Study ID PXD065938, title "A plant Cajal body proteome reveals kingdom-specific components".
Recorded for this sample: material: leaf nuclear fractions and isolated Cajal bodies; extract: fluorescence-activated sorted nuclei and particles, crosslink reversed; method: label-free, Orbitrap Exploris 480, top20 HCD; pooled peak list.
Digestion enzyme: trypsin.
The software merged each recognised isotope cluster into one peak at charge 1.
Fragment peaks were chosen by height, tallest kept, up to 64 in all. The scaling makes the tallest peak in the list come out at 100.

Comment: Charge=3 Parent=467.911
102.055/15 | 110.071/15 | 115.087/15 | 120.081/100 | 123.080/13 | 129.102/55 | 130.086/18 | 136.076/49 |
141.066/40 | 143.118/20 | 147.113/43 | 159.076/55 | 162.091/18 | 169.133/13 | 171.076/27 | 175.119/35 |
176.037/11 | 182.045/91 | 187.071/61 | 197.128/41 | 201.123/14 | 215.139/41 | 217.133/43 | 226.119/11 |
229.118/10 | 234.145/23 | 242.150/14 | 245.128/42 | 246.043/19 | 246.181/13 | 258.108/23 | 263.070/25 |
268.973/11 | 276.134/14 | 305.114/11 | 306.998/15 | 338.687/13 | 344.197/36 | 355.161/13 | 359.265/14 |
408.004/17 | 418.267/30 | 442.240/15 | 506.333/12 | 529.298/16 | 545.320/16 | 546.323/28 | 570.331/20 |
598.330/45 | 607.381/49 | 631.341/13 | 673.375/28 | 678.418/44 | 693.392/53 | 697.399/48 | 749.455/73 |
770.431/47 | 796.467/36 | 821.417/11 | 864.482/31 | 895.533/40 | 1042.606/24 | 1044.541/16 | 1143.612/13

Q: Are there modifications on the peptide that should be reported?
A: Yes. To be listed: oxidation on M2.

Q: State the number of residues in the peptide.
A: Residue count: 13.

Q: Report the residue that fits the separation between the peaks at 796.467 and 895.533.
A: The spacing of 99.066 matches valine (V), whose residue mass is 99.068.

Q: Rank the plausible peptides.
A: DM(ox)PFVVVGVHSAK (confidence 99%)

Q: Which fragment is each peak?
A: 110.07 (H immonium), 120.08 (F immonium), 129.10 (y1-18), 130.09 (y1-17), 147.11 (y1), 201.12 (y2-17), 263.07 (b2), 344.20 (internal PFV), 442.24 (y4), 570.33 (y11(2+)), 598.33 (y6), 697.40 (y7), 796.47 (y8), 895.53 (y9), 1042.61 (y10)

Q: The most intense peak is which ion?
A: m/z: 120.081 | Ion: F immonium | Description: the immonium ion of phenylalanine

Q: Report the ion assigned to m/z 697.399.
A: Peak at m/z 697.399, assigned y7: the last 7 residues (VGVHSAK), charge 1+.

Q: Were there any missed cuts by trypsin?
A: No, none.